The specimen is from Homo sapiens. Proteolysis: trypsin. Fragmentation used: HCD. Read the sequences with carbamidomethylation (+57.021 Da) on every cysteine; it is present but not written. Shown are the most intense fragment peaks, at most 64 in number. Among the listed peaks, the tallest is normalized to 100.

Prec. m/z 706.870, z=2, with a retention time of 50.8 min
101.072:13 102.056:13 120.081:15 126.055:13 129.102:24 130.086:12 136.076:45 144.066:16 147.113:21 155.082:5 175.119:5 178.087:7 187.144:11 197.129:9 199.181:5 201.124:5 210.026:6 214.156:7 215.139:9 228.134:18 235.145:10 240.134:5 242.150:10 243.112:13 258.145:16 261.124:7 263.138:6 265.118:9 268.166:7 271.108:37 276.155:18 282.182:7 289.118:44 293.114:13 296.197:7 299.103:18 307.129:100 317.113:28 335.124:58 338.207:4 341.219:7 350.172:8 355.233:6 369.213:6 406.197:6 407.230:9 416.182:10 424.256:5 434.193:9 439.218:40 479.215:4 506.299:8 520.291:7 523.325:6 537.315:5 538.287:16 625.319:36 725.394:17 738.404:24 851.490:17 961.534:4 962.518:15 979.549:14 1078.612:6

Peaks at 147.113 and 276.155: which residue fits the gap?
The gap comes to 129.042. The residue that fits is glutamate (E), residue mass 129.043.

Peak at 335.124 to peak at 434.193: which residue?
The observed gap, 99.069, agrees with the residue mass of valine (V), 99.068.

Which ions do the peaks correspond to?
147.113 (y1+) | 276.155 (y2+) | 439.218 (y3+) | 538.287 (y4+) | 625.319 (y5+) | 738.404 (y6+) | 851.490 (y7+) | 979.549 (y8+) | 1078.612 (y9+) | 335.124 (b2+) | 434.193 (b3+) | 129.102 (y1-H2O+) | 130.086 (y1-NH3+) | 258.145 (y2-H2O+) | 961.534 (y8-H2O+) | 962.518 (y8-NH3+) | 317.113 (b2-H2O+) | 416.182 (b3-H2O+) | 144.066 (a1+) | 307.129 (a2+) | 406.197 (a3+) | 201.124 (int. IS) | 214.156 (int. QL-CO) | 228.134 (int. VQ) | 235.145 (int. YV-CO) | 242.150 (int. QL) | 263.138 (int. YV) | 265.118 (int. YE-CO) | 293.114 (int. YE) | 341.219 (int. VQL) | 350.172 (int. SVY) | 355.233 (int. QLI) | 479.215 (int. SVYE) | 101.072 (imm(Q)) | 102.056 (imm(E)) | 136.076 (imm(Y))

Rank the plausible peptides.
(ac)-EYVQLISVYEK - 99%

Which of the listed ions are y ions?
y1, y2, y3, y4, y5, y6, y7, y8 and y9.

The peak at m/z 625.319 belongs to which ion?
m/z 625.319 is assigned as y5+, that is, the last 5 residues (SVYEK), charge 1+.

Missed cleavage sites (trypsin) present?
No site was missed.